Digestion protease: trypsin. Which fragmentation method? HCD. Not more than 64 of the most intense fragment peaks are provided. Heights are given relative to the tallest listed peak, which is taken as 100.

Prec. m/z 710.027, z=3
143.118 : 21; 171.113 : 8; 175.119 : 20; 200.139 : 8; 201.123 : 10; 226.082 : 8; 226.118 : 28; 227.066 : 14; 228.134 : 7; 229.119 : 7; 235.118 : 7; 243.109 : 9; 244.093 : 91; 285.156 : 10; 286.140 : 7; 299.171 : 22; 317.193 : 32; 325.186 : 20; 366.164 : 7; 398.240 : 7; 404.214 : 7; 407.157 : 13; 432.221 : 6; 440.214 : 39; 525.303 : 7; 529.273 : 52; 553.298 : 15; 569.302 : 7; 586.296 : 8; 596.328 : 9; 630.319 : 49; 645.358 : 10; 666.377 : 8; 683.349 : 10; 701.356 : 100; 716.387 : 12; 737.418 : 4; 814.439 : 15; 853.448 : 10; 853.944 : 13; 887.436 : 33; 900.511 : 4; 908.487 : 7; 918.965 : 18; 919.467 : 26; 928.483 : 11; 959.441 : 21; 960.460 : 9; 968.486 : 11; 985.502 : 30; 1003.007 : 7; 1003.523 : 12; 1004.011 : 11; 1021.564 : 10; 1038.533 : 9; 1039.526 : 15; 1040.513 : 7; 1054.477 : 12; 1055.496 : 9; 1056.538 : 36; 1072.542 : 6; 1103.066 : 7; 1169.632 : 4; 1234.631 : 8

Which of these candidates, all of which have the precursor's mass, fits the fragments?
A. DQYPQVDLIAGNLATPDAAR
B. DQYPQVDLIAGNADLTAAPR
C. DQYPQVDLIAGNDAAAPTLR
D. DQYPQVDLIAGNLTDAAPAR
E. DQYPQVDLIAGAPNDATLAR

DQYPQVDLIAGNLATPDAAR, option A. b and y ions matched: 15 for A, 10 for B, 10 for C, 11 for D and 9 for E.

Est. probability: 99%
Annotation: 701.356 y7 | 244.093 b2 | 529.273 y5 | 630.319 y6 | 440.214 internal-PQVD | 1056.538 y11 | 317.193 y3 | 985.502 y10 | 226.118 internal-PQ | 299.171 internal-NLA | 959.441 b8 | 175.119 y1 | 325.186 internal-PQV | 553.298 internal-PQVDL | 814.439 y8 | 1039.526 y11-NH3 | 227.066 b2-NH3 | 407.157 b3 | 928.483 y9 | 968.486 y10-NH3 | 683.349 y7-H2O | 201.123 internal-DL-CO | 285.156 internal-GNL | 1038.533 y11-H2O | 243.109 internal-AGN | 1055.496 b9-NH3 | 666.377 internal-PQVDLI | 200.139 internal-QV-CO | 226.082 b2-H2O | 228.134 internal-QV | 229.119 internal-DL | 432.221 y4 | 1072.542 b9 | 1169.632 y12